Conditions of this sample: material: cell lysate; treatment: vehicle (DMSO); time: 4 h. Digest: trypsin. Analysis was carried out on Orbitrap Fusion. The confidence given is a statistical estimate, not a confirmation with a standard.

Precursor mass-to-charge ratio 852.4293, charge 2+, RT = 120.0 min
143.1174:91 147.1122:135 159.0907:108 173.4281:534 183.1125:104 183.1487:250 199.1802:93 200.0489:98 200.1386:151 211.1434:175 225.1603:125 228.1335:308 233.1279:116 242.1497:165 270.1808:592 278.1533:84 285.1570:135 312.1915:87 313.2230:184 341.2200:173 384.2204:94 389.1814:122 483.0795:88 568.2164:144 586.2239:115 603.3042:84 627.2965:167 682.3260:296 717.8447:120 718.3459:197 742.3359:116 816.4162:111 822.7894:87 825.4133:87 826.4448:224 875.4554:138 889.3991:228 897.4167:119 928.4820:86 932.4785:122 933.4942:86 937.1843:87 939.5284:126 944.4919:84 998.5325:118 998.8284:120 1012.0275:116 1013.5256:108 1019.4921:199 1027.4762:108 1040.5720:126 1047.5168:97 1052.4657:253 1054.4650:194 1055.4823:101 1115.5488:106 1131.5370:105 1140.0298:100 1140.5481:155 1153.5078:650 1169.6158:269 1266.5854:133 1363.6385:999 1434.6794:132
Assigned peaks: y1 at 147.1122, y5 at 627.2965, y6 at 742.3359, y7 at 889.3991, y8 at 1052.4657, y9 at 1153.5078, y10 at 1266.5854, y11 at 1363.6385, y11++ at 682.3260, y12 at 1434.6794, y12++ at 717.8447, b3 at 270.1808, b4 at 341.2200, a4 at 313.2230, int(GIA) at 242.1497, int(PIT) at 312.1915, y12++ 13C at 718.3459
Likeliest peptide: VGIAPITYFDTTDYK
Match confidence: firm
Modifications: none | Monoisotopic mass: 1702.8454 Da | Mass error: -0.8 ppm | Intensity explained: 42% | Cleavages seen: 9 of 14 | Precursor neutral mass: 1702.844 Da | Order taken from the database: V1-I3, T11-Y14